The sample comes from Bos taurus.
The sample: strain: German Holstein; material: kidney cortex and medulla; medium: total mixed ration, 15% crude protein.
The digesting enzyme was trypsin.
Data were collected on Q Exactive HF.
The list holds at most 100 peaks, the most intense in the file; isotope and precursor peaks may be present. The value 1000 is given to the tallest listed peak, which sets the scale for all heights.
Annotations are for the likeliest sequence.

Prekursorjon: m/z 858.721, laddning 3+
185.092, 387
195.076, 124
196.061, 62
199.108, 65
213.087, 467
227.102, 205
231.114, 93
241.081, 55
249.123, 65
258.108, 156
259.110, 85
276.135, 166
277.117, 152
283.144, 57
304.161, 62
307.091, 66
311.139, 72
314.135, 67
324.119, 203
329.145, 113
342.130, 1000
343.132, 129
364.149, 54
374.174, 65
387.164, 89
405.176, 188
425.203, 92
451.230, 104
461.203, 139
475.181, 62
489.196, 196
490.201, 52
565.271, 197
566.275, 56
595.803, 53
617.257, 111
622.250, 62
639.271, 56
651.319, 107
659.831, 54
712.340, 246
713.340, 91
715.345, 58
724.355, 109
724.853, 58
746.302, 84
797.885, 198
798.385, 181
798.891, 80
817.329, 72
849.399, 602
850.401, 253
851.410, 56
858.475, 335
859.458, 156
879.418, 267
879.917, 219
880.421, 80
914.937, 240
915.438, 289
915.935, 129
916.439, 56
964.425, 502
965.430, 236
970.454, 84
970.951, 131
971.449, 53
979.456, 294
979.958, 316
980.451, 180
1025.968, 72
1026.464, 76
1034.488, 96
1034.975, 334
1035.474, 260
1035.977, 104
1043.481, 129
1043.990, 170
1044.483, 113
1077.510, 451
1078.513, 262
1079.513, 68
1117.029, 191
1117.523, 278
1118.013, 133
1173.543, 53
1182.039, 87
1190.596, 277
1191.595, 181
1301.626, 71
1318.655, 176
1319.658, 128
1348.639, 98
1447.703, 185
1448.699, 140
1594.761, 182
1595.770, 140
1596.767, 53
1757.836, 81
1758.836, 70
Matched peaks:
* 304.16 = y2+
* 451.23 = y3+
* 565.27 = y4+
* 283.14 = y4++
* 712.34 = y5+
* 849.40 = y6+
* 425.20 = y6++
* 964.43 = y7+
* 1077.51 = y8+
* 1190.60 = y9+
* 595.80 = y9++
* 1318.66 = y10+
* 659.83 = y10++
* 1447.70 = y11+
* 724.36 = y11++
* 1594.76 = y12+
* 797.89 = y12++
* 1757.84 = y13+
* 879.42 = y13++
* 914.94 = y14++
* 979.46 = y15++
* 1043.48 = y16++
* 1117.03 = y17++
* 213.09 = b2+
* 342.13 = b3+
* 489.20 = b4+
* 617.26 = b5+
* 746.30 = b6+
* 817.33 = b7+
* 1301.63 = y10-NH3+
* 651.32 = y10-NH3++
* 715.35 = y11-H2O++
* 970.45 = y15-H2O++
* 970.95 = y15-NH3++
* 1034.49 = y16-H2O++
* 1034.98 = y16-NH3++
* 195.08 = b2-H2O+
* 324.12 = b3-H2O+
* 185.09 = a2+
* 314.14 = a3+
* 461.20 = a4+
* 199.11 = int. PE-CO
* 227.10 = int. PE
* 249.12 = int. EF-CO
* 258.11 = int. QE
* 259.11 = int. EF-H2O
* 276.14 = int. FQ
* 277.12 = int. EF
* 311.14 = int. YF
* 329.15 = int. QEA
* 364.15 = int. EAY
* 374.17 = int. PEF
* 387.16 = int. EFQ-H2O
* 405.18 = int. EFQ
* 343.13 = b3+ isotope
* 490.20 = b4+ isotope
* 566.28 = y4+ isotope
* 713.34 = y5+ isotope
* 724.85 = y11++ isotope
* 798.39 = y12++ isotope
* 798.89 = y12++ 2nd isotope
* 850.40 = y6+ isotope
* 851.41 = y6+ 2nd isotope
* 879.92 = y13++ isotope
* 880.42 = y13++ 2nd isotope
* 915.44 = y14++ isotope
* 915.94 = y14++ 2nd isotope
* 916.44 = y14++ 3rd isotope
* 965.43 = y7+ isotope
* 971.45 = y15-NH3++ isotope
* 979.96 = y15++ isotope
* 1035.47 = y16-NH3++ isotope
* 1035.98 = y16-NH3++ 2nd isotope
* 1043.99 = y16++ isotope
* 1078.51 = y8+ isotope
* 1079.51 = y8+ 2nd isotope
* 1117.52 = y17++ isotope
* 1191.60 = y9+ isotope
* 1319.66 = y10+ isotope
* 1448.70 = y11+ isotope
* 1595.77 = y12+ isotope
* 1596.77 = y12+ 2nd isotope
* 1758.84 = y13+ isotope
Best hit: DPEFQEAYFEQLLDHFNFER 0.99
Theoretical neutral mass: 2573.1499 Da | Protein match: Dipeptidyl peptidase 2 (DPP7, A0AAF6DLP3) | Protein positions: 33-52 | Species: Bos taurus | Residues whose order the peaks leave open: D1-P2, E19-R20